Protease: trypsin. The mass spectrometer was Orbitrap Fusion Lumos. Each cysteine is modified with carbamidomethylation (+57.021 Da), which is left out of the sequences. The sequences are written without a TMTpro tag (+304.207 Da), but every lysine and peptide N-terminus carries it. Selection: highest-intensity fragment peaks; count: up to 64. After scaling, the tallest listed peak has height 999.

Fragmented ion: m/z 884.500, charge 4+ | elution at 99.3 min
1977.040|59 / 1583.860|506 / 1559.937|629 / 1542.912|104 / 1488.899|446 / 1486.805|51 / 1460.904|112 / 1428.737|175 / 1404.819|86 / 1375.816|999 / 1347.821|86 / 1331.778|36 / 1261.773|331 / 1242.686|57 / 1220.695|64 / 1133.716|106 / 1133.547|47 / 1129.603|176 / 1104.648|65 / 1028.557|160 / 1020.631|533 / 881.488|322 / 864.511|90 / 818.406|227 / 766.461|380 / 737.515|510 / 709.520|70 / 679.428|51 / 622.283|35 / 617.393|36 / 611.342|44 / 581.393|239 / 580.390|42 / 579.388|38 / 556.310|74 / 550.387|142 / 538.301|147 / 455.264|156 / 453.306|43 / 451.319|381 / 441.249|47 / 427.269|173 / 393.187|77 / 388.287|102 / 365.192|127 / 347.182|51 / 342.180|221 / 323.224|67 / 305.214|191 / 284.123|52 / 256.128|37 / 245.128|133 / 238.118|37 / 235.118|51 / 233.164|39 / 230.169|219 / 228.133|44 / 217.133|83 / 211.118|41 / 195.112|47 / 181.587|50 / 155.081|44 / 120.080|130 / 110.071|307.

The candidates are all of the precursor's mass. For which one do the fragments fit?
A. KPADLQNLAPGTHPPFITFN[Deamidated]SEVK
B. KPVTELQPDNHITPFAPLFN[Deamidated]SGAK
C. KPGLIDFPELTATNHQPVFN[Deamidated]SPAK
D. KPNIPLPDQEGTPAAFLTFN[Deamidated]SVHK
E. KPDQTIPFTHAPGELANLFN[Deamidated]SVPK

Answer: A (KPADLQNLAPGTHPPFITFN[Deamidated]SEVK). b and y ions matched to peaks: 19 for A, 3 for B, 2 for C, 2 for D and 3 for E.

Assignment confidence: 0.99
Fragment assignments: imm(H) (110.071), imm(F) (120.080), int PG (155.081), int PP (195.112), int PF-CO (217.133), int NL (228.133), int HP (235.118), int PGT-H2O (238.118), int PF (245.128), int PGT (256.128), int PAD (284.123), whole tag (305.214), int PPF (342.180), int PGTH (393.187), y5 2+ (441.249), y1 (451.319), b3 2+ (453.306), int PPFI (455.264), y2 (550.387), int PPFIT (556.310), y3 (679.428), a1 (709.520), b1 (737.515), y4 (766.461), y5 (881.488), b4 (1020.631), y6 (1028.557), y7 (1129.603), b5 (1133.716), y8 (1242.686), b6 (1261.773), a7 (1347.821), b7 (1375.816), a8 (1460.904), y10 (1486.805), b8 (1488.899), b9-NH3 (1542.912), b9 (1559.937), y11 (1583.860)